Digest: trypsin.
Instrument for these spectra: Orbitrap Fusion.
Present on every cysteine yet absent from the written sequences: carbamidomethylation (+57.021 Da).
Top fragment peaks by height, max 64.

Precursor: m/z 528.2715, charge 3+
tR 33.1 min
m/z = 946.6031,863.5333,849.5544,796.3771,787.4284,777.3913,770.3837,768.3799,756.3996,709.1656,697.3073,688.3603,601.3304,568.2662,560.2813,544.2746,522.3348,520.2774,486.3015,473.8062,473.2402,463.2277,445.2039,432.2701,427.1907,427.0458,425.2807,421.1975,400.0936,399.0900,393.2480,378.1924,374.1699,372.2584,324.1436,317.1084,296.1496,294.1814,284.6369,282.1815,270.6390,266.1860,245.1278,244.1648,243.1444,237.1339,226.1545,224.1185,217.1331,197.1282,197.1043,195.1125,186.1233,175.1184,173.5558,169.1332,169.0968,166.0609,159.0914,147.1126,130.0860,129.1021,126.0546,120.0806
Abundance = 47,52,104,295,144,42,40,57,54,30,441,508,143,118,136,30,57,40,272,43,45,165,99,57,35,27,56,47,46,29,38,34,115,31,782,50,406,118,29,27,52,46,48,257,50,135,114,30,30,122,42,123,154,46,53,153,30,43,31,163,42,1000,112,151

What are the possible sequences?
{"HWPFEVVSDGGKPK": 0.99}

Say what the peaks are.
- 129.1021: y1-H2O
- 324.1436: b2
- 688.3603: y7
- 697.3073: b5
- 296.1496: a2
- 796.3771: b6
- 486.3015: y5
- 244.1648: y2
- 147.1126: y1
- 186.1233: internal-GK
- 120.0806: Imm-F
- 787.4284: y8
- 601.3304: y6
- 568.2662: b4
- 374.1699: internal-PFE
- 226.1545: y2-H2O
- 768.3799: a6
- 243.1444: internal-GGK
- 317.1084: internal-SDGG
- 245.1278: internal-PF
- 421.1975: b3
- 473.2402: internal-PFEV
- 130.0860: y1-NH3
- 159.0914: Imm-W
- 372.2584: y3
- 217.1331: internal-PF-CO
- 284.6369: b4(2+)

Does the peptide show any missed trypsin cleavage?
None.